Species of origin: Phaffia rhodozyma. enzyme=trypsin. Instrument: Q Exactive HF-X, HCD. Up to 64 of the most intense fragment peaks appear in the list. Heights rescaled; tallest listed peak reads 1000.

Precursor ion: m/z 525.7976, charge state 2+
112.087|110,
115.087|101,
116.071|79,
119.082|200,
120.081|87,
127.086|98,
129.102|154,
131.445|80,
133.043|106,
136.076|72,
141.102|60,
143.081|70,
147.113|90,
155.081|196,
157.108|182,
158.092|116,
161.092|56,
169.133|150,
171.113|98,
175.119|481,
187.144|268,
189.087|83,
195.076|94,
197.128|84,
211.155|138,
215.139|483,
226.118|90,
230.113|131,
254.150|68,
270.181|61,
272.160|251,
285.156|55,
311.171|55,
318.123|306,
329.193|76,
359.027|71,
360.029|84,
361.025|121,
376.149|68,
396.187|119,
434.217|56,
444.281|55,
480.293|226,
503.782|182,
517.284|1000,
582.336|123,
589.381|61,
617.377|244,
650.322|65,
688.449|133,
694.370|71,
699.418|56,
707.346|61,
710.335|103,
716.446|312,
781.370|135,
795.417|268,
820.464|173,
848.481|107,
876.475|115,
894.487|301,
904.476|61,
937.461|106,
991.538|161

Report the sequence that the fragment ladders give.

For the precursor at m/z 525.7976 in charge state 2+, the neutral mass is 1049.581 Da.

y series, reading in from the C-terminus, initial value water plus a proton (19.018):
y1 175.119: +156.101 = R
y3 434.217: +259.098 = possibly C(+57.02) + V, or M + Q
y5 694.370: +260.153 = possibly F + L/I
y6 795.417: +101.047 = T
y7 894.487: +99.070 = V
Last y ion to MH+: 156.10 = R

b-ion ladder, read starting at the N-terminus, from a single proton (1.007):
b ion 617.377: +616.370 = a gap that this step does not resolve
b ion 716.446: +99.069 = V
b ion 876.475: +160.029 = C(+57.02)
From the last b ion up to MH+ less water: 156.10 = R

Together the steps give RVT<gap 260.153>VC[+57.0215]R, with each open stretch written as its mass.

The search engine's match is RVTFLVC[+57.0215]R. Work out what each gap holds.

Gap 260.153 -> FL (260.152)
Peptide mass: 1049.580 Da (calculated).

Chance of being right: 99%
Labelled peaks: 112.09 Imm-R-NH3 | 120.08 Imm-F | 133.04 Imm-C(cam) | 157.11 y1-H2O | 158.09 y1-NH3 | 175.12 y1 | 318.12 y2-NH3 | 434.22 y3 | 517.28 p-NH3²⁺ | 589.38 a5 | 617.38 b5 | 688.45 a6 | 694.37 y5 | 699.42 b6-NH3 | 716.45 b6 | 795.42 y6 | 848.48 a7 | 876.48 b7 | 894.49 y7